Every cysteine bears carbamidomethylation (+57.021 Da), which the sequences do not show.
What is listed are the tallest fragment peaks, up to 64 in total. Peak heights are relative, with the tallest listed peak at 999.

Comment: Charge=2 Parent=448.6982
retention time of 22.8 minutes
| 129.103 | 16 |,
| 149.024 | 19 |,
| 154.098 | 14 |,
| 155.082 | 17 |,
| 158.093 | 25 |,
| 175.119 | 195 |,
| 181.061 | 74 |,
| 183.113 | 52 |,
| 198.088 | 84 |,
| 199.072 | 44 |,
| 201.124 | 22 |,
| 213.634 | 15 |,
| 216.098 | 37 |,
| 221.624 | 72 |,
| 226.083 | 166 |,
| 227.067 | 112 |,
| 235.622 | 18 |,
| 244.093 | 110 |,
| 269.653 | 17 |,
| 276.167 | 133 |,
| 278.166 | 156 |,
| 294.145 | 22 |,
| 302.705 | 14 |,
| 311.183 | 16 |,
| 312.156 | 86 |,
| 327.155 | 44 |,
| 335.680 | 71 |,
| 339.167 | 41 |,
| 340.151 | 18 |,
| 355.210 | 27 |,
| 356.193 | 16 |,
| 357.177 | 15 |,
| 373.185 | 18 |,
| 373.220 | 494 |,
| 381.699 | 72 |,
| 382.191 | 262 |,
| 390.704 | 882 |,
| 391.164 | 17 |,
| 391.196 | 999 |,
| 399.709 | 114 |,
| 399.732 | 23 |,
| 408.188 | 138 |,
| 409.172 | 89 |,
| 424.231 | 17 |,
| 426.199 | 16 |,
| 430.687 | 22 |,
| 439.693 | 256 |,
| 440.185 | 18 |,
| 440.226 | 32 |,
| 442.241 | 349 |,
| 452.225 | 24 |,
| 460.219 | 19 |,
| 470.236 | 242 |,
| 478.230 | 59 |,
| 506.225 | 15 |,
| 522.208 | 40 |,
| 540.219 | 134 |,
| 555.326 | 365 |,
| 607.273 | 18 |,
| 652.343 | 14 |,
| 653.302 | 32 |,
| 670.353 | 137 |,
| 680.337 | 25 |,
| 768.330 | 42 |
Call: QDIS[Phospho]PTR
Assignment confidence: 99%
PTMs: phosphorylation on S4
Molecular formula: C33H58N11O16P
Calculated monoisotopic mass: 895.3801 Da
Error: +2.0 ppm
Share of listed intensity explained: 48%
Backbone bonds with an ion: 6 of 6
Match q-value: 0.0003
Protein match: Amyloid-beta A4 precursor protein-binding family A member 1 (APBA1, Q02410)
Location: 383-389
Protein's organism: Homo sapiens
Observed mass: 895.382 Da
Assigned peaks:
373.22  y3
555.33  y5-H3PO4
442.24  y4-H3PO4
439.69  precursor-H2O²⁺
175.12  y1
226.08  b2-H2O
278.17  y5-H3PO4²⁺
670.35  y6-H3PO4
540.22  y4
276.17  y2
399.71  precursor-H3PO4²⁺
227.07  b2-NH3
244.09  b2
221.62  y4-H3PO4²⁺
335.68  y6-H3PO4²⁺
327.16  y5²⁺
768.33  y6
339.17  b3-H2O
522.21  y4-H2O
216.10  a2
653.30  y5
355.21  y3-H2O
158.09  y1-NH3
440.19  precursor-NH3²⁺
340.15  b3-NH3
426.20  b4-H3PO4
356.19  y3-NH3
357.18  b3

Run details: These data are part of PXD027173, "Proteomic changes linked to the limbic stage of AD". Biological source: Homo sapiens. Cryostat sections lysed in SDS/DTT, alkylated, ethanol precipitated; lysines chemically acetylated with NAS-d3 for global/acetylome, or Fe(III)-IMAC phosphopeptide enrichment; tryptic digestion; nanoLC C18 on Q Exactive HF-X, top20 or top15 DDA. Sample details: material: brain tissue, hippocampal formation; clinical group: Alzheimer's disease (Braak stage III-IV); extract: Fe(III)-IMAC phosphopeptide enrichment. Digest: trypsin. The fragmentation method was HCD.